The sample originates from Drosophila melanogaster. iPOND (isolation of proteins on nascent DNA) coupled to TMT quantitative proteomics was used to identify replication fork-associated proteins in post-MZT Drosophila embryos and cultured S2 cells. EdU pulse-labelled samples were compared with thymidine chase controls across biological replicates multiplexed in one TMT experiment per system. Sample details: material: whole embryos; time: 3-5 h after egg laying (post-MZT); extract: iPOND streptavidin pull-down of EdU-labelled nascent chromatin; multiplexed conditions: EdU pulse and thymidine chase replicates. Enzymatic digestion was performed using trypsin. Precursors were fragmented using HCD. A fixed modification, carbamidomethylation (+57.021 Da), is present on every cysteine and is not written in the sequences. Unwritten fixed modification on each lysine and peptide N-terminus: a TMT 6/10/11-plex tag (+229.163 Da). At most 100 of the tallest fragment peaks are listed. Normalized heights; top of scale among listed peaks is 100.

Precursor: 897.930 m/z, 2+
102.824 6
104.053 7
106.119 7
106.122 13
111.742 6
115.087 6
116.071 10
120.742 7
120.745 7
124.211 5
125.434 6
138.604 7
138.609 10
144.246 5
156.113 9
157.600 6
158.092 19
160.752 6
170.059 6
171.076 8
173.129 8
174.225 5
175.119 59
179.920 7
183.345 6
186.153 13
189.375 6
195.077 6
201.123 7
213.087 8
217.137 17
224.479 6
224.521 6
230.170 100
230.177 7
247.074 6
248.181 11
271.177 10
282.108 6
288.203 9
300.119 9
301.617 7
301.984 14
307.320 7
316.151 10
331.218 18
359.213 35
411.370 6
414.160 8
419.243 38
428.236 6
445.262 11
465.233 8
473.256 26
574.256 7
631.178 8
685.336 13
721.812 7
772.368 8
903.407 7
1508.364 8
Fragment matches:
230.17 whole tag
175.12 y1
419.24 y3
359.21 b1
473.26 b2
158.09 y1-NH3
331.22 a1
685.34 b4
445.26 a2
271.18 y2-NH3
316.15 internal-SLD
300.12 internal-PDS
288.20 y2
414.16 internal-NPDS
772.37 b5
903.41 b6
104.05 imm M
282.11 internal-PDS-H2O
Peptide call: ENPDSMGTSLDMLR
Match confidence: 99%
PTMs: only the fixed ones
Formula: C70[13C]4H124N19[15N]O27S2
Calculated monoisotopic mass: 1793.8491 Da
Matched intensity: 55%
Bonds covered: 8 of 13
Stretches of unproven order: P3-D4, G7-D11